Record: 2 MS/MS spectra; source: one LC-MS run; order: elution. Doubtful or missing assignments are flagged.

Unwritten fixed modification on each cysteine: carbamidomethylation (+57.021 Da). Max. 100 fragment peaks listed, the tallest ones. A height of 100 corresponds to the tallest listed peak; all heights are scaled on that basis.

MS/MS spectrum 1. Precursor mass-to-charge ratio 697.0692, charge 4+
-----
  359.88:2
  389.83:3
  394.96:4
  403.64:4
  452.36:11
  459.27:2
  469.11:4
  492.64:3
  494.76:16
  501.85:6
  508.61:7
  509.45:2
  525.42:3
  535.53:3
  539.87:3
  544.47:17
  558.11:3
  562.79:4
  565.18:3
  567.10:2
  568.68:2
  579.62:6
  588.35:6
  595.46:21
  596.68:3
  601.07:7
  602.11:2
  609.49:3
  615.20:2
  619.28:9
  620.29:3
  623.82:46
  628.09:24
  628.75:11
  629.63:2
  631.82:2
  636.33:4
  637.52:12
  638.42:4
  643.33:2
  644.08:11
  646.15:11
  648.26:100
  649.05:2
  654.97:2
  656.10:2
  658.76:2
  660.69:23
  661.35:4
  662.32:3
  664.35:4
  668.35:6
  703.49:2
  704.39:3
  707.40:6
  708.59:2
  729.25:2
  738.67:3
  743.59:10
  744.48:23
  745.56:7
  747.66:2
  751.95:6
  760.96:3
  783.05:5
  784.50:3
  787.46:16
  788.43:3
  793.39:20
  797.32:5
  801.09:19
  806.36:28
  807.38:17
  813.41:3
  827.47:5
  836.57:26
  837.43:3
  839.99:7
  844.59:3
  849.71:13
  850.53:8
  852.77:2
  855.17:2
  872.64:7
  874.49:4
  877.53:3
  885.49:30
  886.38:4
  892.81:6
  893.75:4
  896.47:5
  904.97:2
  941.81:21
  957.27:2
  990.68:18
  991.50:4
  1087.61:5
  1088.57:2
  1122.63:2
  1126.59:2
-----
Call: no confident match

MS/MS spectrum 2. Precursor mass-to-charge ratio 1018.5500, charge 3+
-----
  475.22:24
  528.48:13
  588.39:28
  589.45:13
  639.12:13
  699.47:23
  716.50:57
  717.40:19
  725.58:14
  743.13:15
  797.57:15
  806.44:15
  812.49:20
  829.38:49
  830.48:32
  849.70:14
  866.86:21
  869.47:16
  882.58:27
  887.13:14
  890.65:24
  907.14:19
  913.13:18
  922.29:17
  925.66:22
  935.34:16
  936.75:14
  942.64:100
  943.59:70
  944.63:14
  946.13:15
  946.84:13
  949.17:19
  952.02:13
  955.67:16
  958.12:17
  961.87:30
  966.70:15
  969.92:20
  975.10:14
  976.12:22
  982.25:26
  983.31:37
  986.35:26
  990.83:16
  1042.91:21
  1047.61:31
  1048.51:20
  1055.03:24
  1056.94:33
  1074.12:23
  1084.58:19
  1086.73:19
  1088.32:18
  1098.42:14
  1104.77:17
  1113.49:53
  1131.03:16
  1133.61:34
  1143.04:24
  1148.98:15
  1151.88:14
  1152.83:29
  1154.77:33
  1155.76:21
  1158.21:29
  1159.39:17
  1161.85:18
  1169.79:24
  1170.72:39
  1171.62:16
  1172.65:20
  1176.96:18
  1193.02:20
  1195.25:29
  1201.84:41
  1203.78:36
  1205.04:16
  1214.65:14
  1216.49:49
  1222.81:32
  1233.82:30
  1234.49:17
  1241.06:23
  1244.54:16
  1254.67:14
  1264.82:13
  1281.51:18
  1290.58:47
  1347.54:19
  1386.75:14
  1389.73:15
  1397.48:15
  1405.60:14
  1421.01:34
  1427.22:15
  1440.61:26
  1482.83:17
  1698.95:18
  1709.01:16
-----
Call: none found

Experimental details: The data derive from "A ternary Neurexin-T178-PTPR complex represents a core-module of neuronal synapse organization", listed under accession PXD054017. Organisms in this study: Mus musculus and Rattus norvegicus. Multi-epitope affinity purifications with many antibodies against synaptic proteins, using solubilized mouse brain membranes, were analysed by label-free MS to map trans-synaptic protein networks; IgG and target-knockout APs serve as negative controls. Knockdown of the tetraspanin T178B in cultured neurons tested its role in the Neurexin-T178-PTPR core module. The sample: material: brain membrane fraction; treatment: affinity purification with anti-XKR6; method: Orbitrap Elite, CID top10. Enzyme: trypsin. MS2 resolution: low (0.5 m/z tolerance).